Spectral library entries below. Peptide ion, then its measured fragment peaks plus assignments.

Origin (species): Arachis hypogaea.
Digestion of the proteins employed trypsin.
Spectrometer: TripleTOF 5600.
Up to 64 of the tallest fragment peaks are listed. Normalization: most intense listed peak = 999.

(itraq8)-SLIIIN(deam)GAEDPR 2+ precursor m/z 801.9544
110.0720;13
140.0822;18
141.1008;19
143.1006;31
145.1049;22
147.1119;17
158.0920;13 (y1-NH3)
160.0875;13
161.1104;13
163.1108;20
175.1183;103 (y1)
179.1237;14
201.1822;59
203.1851;13
213.1311;13
219.1940;45
254.1628;19 (y2-H2O)
255.1411;17 (y2-NH3)
255.1522;32
272.1729;999 (y2)
305.2090;17
323.2135;13
374.2324;41
392.2411;78 (b1)
400.2260;13
451.3158;34
477.3308;27 (a2)
487.3203;41 (b2-H2O)
505.3263;98 (b2)
522.3526;13
590.4201;20 (a3)
590.4371;20
618.4111;141 (b3)
619.3954;13
644.2963;97 (y6)
644.3242;21
645.2854;13
731.4843;94
731.5082;73 (b4)
731.5450;13
759.3076;26
781.4213;13
844.5607;40
844.5870;41 (b5)
844.6038;25
872.4262;22 (y8)
959.6061;65 (b6)
985.4889;28 (y9)
985.5466;15
1098.5785;15 (y10)
1211.6841;17 (y11)
1298.6802;25
1298.7323;20
1313.7247;14 (b10-H2O)
1331.6766;42
1331.7233;126 (b10)
1331.7614;139
1331.8153;29
1584.8728;14
1601.7574;19
1602.9014;569 (parent)
1603.7955;19
2200.2632;21
2406.3247;18
P(correct): 0.99

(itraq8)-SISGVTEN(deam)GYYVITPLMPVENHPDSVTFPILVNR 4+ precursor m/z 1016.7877
136.0726;999
138.0521;194
175.1164;219 (y1)
183.1495;271
201.1777;233
204.0862;199
211.1434;328
219.1891;195
259.0932;211
312.1974;194
374.2312;194
375.1934;217
381.1668;174
388.2279;216 (y3)
399.1927;418 (int PDSV)
403.1510;210 (int TEN(deam)G)
451.3236;281
496.2018;413
505.3352;320 (b2)
577.2884;190
649.3749;271 (b4)
657.3324;197
711.4559;408 (y6)
748.4418;563 (b5)
748.4682;407
751.4008;185
761.3413;314
831.4706;275
833.4327;180
849.4999;394 (b6)
895.4638;174
909.4257;177
918.4615;203
967.4970;215 (y17^2+)
967.5452;310
978.5563;272 (b7)
979.5409;175
1033.0363;192 (y18^2+)
1137.4630;198
1138.0878;468 (y20^2+)
1138.1130;447
1145.6750;321 (y10)
1145.7201;174
1150.5953;682 (b9)
1150.6554;275
1188.5951;212
1189.1156;262
1189.1700;232
1284.5742;193
1285.6182;217
1295.2115;177
1313.6714;390 (b10)
1314.6394;430
1357.7213;388
1357.7725;642 (y12)
1357.8004;367
1359.7399;250
1371.5802;348
1476.7103;349 (b11)
1476.7787;250 (y13-H2O)
1494.8145;177 (y13)
1916.9884;231 (y17-NH3)
1935.0055;834
2490.3215;449
P(correct): 0.95